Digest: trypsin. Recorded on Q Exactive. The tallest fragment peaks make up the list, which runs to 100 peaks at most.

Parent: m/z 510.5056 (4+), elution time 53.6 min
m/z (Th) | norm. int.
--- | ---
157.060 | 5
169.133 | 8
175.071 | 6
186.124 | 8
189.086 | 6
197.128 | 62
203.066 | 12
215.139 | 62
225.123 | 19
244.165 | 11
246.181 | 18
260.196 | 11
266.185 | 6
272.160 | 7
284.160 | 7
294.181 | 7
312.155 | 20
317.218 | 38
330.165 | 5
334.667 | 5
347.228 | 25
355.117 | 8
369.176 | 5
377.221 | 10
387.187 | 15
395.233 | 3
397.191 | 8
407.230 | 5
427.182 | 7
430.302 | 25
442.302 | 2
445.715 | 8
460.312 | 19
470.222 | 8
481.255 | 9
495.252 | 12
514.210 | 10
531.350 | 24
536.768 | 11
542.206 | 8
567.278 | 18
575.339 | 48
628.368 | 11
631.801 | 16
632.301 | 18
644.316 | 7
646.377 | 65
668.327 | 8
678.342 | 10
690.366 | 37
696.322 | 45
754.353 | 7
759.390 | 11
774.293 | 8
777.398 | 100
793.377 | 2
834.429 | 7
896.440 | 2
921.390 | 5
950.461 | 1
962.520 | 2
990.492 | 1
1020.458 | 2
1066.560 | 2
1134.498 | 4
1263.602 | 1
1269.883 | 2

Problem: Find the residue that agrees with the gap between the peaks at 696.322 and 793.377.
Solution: A difference of 97.055 is observed; it matches proline (P), residue mass 97.053.

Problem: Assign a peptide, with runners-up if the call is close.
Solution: KNVC[Carbamidomethyl]GHPPVTDGMDTLGLK
Match confidence: 0.99

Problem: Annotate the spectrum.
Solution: 260.196 is y2; 272.160 is internal TLG; 294.181 is internal PPV; 312.155 is internal DTL-H2O; 317.218 is y3; 330.165 is internal DTL; 355.117 is internal C[Carbamidomethyl]GH; 387.187 is internal DTLG; 397.191 is b7 2+; 430.302 is y4; 445.715 is b8 2+; 470.222 is internal PVTDG; 495.252 is b9 2+; 531.350 is y5; 536.768 is b10-H2O 2+; 567.278 is internal PPVTDG; 628.368 is y6-H2O; 631.801 is b12 2+; 632.301 is b12 2+ isotope; 646.377 is y6; 668.327 is a6; 696.322 is b6; 793.377 is b7

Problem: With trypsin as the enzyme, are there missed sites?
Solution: After K1; 1 in total.